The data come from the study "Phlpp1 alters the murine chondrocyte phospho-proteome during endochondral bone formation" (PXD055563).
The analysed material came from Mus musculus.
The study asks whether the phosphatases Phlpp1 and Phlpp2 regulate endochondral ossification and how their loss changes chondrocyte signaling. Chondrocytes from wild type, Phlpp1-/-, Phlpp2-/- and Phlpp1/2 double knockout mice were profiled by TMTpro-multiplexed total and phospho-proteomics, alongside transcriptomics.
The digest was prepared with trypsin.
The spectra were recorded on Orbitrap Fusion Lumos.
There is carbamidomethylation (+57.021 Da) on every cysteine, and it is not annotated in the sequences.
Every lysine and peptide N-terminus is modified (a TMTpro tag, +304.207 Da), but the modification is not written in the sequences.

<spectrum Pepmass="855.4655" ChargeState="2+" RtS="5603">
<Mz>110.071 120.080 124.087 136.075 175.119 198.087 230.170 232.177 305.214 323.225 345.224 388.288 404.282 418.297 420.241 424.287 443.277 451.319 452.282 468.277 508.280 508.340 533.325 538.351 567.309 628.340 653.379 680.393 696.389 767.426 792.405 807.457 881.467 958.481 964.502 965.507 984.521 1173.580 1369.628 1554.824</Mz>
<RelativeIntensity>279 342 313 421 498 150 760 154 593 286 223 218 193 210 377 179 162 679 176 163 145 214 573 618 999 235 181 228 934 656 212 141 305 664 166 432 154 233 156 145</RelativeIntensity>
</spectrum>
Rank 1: FDLYDVDSK [0.99]
Mods: only the fixed ones; Chemical formula: C66[13C]14H122N12[15N]4O24; Error: -0.3 ppm; Explained intensity: 37%; Bond coverage: 7 of 8; Residues whose order the peaks leave open: Y4-D5
Assigned peaks:
  120.080 imm. F
  136.075 imm. Y
  305.214 intact tag
  424.287 a(1)
  451.319 y(1)
  452.282 b(1)
  538.351 y(2)
  567.309 b(2)
  653.379 y(3)
  680.393 b(3)
  958.481 b(5)